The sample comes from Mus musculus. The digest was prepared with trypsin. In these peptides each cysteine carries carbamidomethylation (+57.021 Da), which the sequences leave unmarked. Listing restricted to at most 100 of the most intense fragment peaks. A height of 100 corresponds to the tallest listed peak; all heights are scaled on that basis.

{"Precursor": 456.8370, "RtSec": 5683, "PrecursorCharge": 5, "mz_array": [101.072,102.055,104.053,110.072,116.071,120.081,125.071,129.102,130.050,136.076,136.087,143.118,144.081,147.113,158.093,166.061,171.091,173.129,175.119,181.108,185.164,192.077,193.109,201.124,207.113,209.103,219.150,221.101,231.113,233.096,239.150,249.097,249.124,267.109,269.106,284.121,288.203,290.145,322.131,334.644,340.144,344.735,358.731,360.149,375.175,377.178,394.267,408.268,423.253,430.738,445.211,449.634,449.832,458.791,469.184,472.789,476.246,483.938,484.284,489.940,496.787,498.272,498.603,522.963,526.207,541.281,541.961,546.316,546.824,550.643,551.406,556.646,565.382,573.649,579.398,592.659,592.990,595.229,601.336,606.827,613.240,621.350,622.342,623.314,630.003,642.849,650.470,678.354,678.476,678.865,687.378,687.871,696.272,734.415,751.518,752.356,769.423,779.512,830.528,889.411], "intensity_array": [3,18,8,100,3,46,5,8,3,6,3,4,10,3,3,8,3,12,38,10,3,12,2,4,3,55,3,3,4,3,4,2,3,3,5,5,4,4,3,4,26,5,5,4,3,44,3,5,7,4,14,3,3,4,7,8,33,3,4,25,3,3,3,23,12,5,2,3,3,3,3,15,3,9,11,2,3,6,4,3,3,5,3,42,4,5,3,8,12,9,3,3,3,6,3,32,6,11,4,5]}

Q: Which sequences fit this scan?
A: AHMEGSTVVRPLLHEFVSDR (confidence 0.99)

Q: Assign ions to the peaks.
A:
175.119 y(1)
290.145 y(2)
377.178 y(3)
476.246 y(4)
623.314 y(5)
752.356 y(6)
889.411 y(7)
445.211 y(7)++
606.827 y(10)++
489.940 y(12)+++
522.963 y(13)+++
556.646 y(14)+++
209.103 b(2)
340.144 b(3)
469.184 b(4)
526.207 b(5)
613.240 b(6)
158.093 y(1)-NH3
360.149 y(3)-NH3
322.131 b(3)-H2O
595.229 b(6)-H2O
696.272 b(7)-H2O
687.378 b(13)-H2O++
181.108 a(2)
173.129 int TV-CO
201.124 int TV
249.097 int HE-H2O
267.109 int HE
269.106 int HM
102.055 imm E
104.053 imm M
110.072 imm H
120.081 imm F

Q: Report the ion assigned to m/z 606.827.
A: What appears at m/z 606.827 is y(10)++, namely the last 10 residues (PLLHEFVSDR), charge 2+.